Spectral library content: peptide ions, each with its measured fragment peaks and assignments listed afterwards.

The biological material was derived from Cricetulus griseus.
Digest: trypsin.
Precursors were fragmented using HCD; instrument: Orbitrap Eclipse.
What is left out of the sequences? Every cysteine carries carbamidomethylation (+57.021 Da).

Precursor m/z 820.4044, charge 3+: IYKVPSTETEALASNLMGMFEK
[175.119, 14]
[182.128, 9]
[183.112, 13]
[199.107, 9]
[200.139, 21]
[201.123, 12]
[210.124, 11]
[227.103, 15]
[228.134, 38]
[248.158, 9]
[249.160, 20] a2
[276.156, 11] y2
[277.155, 10] b2
[298.139, 10]
[315.167, 10] int. SNL
[423.224, 13] y3
[485.270, 13]
[494.273, 15]
[501.271, 11] b9-H2O^2
[504.316, 12] b4
[574.794, 11] b10^2
[586.300, 9]
[586.801, 12]
[610.313, 24] b11^2
[611.284, 34] y5
[635.679, 11]
[636.342, 11]
[687.327, 14]
[703.358, 10]
[716.312, 9]
[742.324, 31] y6
[743.342, 11]
[811.391, 9]
[813.780, 9]
[826.452, 10]
[829.392, 9]
[855.423, 16]
[856.436, 11]
[943.485, 13]
[952.507, 27]
[953.019, 61]
[969.483, 21]
[970.473, 11]
[987.525, 54]
[1056.478, 59] y9
[1058.517, 13]
[1065.558, 15]
[1066.070, 100]
[1074.576, 11]
[1083.501, 11]
[1110.502, 9] y10-NH3
[1115.595, 15]
[1118.577, 10]
[1127.522, 56] y10
[1170.565, 11]
[1171.608, 12]
[1172.581, 12]
[1211.533, 13]
[1219.619, 34] b11
[1220.648, 11]
[1240.610, 19] y11
[1290.657, 9]
[1311.640, 14] y12
[1320.700, 9]
Certainty: 0.90